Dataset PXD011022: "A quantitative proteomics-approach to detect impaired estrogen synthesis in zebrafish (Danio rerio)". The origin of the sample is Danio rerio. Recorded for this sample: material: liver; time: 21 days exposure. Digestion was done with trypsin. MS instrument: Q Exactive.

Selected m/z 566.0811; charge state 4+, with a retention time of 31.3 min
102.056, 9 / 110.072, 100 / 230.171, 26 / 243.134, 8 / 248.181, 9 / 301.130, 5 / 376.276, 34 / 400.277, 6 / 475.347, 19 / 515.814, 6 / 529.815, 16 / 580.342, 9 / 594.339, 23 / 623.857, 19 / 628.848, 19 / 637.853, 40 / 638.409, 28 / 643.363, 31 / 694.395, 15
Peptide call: (tmt)-K(tmt)VNEEESLVHYVK(tmt)
ID confidence: secure
PTMs: a TMT 6/10/11-plex tag on the N-terminus, a TMT 6/10/11-plex tag on K1 and a TMT 6/10/11-plex tag on K13; Molecular formula: C94[13C]12H172N21[15N]3O29; Error: -3.7 ppm; Matched intensity: 79%; Bond coverage: 7 of 12; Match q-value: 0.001; Species: Danio rerio; Specificity: one end was not made by the enzyme; Order not fixed by the main ion series: K1-E5, V9-H10
Labelled peaks: 110.07 = imm. H, 637.85 = b7++, 376.28 = y1, 638.41 = y3, 230.17 = tag ion, 594.34 = b6++, 628.85 = b7-H2O++, 475.35 = y2, 529.82 = b5++, 694.40 = b8++, 102.06 = imm. E, 301.13 = int. HY